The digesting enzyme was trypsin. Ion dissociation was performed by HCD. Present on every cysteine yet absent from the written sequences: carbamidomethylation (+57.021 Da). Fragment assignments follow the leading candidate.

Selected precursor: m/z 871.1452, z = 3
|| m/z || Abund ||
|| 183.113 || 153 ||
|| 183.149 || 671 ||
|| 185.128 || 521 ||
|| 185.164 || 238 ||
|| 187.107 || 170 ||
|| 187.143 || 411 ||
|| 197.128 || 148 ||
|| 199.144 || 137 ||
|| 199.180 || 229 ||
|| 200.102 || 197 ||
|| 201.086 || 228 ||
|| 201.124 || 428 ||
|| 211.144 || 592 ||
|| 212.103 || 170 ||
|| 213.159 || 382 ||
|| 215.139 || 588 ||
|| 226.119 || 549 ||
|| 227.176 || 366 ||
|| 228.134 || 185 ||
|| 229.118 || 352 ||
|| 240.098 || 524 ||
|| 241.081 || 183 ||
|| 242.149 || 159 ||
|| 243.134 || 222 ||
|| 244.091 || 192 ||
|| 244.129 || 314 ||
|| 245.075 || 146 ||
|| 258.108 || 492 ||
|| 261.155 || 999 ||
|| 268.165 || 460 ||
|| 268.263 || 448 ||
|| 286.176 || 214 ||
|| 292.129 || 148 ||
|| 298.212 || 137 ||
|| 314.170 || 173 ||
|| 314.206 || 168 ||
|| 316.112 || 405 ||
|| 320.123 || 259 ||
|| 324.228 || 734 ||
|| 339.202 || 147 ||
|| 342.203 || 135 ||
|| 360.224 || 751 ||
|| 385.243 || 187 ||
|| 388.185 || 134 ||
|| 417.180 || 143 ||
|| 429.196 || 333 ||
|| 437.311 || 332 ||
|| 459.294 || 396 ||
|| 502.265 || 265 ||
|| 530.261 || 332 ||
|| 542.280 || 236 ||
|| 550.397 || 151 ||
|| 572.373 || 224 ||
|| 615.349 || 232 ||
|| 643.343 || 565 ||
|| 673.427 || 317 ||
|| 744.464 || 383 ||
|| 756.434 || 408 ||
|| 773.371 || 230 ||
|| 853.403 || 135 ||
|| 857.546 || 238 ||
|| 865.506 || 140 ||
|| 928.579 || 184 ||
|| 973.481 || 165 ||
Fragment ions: 261.16 [y2 +NK], 360.22 [y3 +V], 459.29 [y4 +V], 572.37 [y5 +L], 673.43 [y6 +T], 744.46 [y7 +A], 857.55 [y8 +L], 928.58 [y9 +A], 320.12 [b3 +N[Deamidated]GF], 417.18 [b4 +P], 530.26 [b5 +I], 643.34 [b6 +L], 756.43 [b7 +I], 244.13 [y2-NH3], 292.13 [a3], 502.27 [a5], 615.35 [a6], 268.17 [int. LAT-H2O], 286.18 [int. LAT], 298.21 [int. IIA], 314.17 [int. IAE], 314.21 [int. TLV], 316.11 [int. AED], 324.23 [int. PIL], 385.24 [int. ATLV], 429.20 [int. IAED], 437.31 [int. PILI], 550.40 [int. PILII]
Rank 1: N[Deamidated]GFPILIIAEDIEQEALATLVVNK - good, 95%
Calculated monoisotopic mass: 2610.4156 Da
Mass error: -0.7 ppm
Share of listed intensity explained: 48%
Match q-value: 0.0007
Observed mass: 2610.414 Da
Order not fixed by the main ion series: N1-F3, I8-E15, N23-K24